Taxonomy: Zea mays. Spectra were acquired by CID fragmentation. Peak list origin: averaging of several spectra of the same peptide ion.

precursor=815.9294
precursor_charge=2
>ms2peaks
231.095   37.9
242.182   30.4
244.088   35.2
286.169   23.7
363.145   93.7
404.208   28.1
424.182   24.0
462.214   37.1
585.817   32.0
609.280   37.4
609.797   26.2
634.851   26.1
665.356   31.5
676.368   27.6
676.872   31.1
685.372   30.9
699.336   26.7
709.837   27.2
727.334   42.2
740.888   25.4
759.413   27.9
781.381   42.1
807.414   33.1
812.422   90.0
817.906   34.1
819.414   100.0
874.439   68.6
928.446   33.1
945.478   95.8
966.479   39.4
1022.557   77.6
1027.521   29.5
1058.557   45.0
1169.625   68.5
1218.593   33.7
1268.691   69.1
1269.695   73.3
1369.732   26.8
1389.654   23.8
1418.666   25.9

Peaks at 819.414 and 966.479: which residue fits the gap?
The peaks are 147.065 apart, matching phenylalanine (F) with residue mass 147.068.

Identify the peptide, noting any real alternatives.
- LKPYYFPLFVTEN 99%

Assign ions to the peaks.
231.095 → int(TE)
242.182 → b2
244.088 → y2-18
363.145 → y3
424.182 → int(PYY)
462.214 → y4
609.280 → y5
634.851 → b10^2
665.356 → b5
676.368 → b11-18^2
676.872 → b11-18^2 13C
685.372 → b11^2
740.888 → b12-18^2
781.381 → int(PYYFPL)
812.422 → b6
819.414 → y7
966.479 → y8
1022.557 → b8
1169.625 → b9
1268.691 → b10
1269.695 → b10 13C
1369.732 → b11
1389.654 → y11

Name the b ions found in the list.
b2, b5, b6, b8, b9, b10 and b11.

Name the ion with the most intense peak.
The peak at m/z 819.414 is y7: the last 7 residues (PLFVTEN), charge 1+.

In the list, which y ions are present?
y3, y4, y5, y7, y8 and y11.